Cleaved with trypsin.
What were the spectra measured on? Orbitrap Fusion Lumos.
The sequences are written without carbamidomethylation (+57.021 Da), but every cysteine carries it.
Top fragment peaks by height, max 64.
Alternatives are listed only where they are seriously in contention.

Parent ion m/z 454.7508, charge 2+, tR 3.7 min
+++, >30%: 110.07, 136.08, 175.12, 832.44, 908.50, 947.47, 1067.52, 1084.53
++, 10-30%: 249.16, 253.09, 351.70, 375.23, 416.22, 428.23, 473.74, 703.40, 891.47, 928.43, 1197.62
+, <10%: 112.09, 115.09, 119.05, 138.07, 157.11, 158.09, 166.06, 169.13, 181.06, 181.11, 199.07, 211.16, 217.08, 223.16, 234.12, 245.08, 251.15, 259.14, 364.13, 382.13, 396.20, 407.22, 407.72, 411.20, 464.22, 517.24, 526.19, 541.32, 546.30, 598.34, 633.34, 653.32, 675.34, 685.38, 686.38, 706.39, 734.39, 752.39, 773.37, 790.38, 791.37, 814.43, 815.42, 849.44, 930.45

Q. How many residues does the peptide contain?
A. Its length is 7 residues.

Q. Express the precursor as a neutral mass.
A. (m/z − 1.00728) × 2 = 907.487 Da.

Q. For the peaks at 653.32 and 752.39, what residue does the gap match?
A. That is a gap of 99.07, so it matches valine (V) (residue mass 99.07).

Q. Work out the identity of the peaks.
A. [(175.12, "y1"), (375.23, "y3"), (653.32, "y5"), (752.39, "y6"), (734.39, "b6"), (157.11, "y1-H2O"), (158.09, "y1-NH3"), (517.24, "b4-NH3"), (908.50, "prec"), (112.09, "immonium R-NH3"), (136.08, "immonium Y")]

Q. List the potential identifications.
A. RVYDISR (90%)